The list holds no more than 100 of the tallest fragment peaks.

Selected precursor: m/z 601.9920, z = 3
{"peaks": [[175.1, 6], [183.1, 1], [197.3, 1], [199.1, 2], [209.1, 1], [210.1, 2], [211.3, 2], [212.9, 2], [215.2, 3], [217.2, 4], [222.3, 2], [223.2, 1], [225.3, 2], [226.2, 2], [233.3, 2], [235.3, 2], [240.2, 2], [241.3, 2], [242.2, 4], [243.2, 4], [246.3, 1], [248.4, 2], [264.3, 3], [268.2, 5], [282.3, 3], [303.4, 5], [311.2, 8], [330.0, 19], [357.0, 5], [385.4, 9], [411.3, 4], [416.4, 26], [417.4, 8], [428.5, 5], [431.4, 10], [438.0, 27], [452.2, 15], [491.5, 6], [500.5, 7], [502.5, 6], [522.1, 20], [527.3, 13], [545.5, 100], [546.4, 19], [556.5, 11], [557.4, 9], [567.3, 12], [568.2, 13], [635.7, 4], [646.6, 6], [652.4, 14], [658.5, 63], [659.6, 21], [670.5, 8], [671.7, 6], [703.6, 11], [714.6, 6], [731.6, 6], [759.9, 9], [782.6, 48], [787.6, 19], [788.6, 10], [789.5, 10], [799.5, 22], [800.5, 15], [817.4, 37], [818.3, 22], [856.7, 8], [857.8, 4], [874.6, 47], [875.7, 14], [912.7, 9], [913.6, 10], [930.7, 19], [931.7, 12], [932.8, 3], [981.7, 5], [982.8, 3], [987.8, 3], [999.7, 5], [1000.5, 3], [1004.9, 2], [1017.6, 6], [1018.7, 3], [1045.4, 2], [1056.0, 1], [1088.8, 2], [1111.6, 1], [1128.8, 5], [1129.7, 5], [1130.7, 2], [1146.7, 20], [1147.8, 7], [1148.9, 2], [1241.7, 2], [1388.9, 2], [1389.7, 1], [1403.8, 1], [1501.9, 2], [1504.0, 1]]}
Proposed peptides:
- [Acetyl]-ENIRDFLSELELKR - 85%
Mods: acetylation on the N-terminus
Elemental formula: C79H130N22O26
Share of listed intensity explained: 65%
Backbone bonds with an ion: 10 of 13
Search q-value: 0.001
From protein: Protein FAM83G (FAM83G, A6ND36)
Residues: 53-66
Species: Homo sapiens
Residues whose order the peaks leave open: E1-N2, R4-D5, F6-L7
Peaks accounted for: 175.1 y1, 268.2 b2-H2O, 303.4 y2, 330.0 y5^2 or y8^3, 416.4 y3, 417.4 y3 iso1, 438.0 y7^2, 500.5 b8-H2O^2, 527.3 a4 or y4-H2O, 545.5 y4, 546.4 y4 iso1, 568.2 y9^2, 652.4 b5-H2O, 658.5 y5, 659.6 y5 iso1, 670.5 b5, 703.6 y11^2, 759.9 y12^2, 787.6 y6, 788.6 y6 iso1, 789.5 a6, 799.5 b6-H2O, 817.4 b6 or y13^2, 874.6 y7, 875.7 y7 iso1, 913.6 b7-NH3, 930.7 b7, 931.7 b7 iso1, 999.7 b8-H2O, 1017.6 b8, 1018.7 b8 iso1, 1129.7 b9-NH3, 1130.7 b9-NH3 iso1, 1146.7 b9, 1147.8 b9 iso1, 1241.7 b10-H2O

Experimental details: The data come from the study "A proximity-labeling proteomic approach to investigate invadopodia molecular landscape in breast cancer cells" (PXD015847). Origin (species): Homo sapiens. Recorded for this sample: strain: MDA-MB-231; material: cells; extract: avidin pulldown of biotinylated proteins. The sample was digested using trypsin. Spectrometer: LTQ Orbitrap Velos. Fragments were measured at unit resolution, so match them within 0.5 m/z.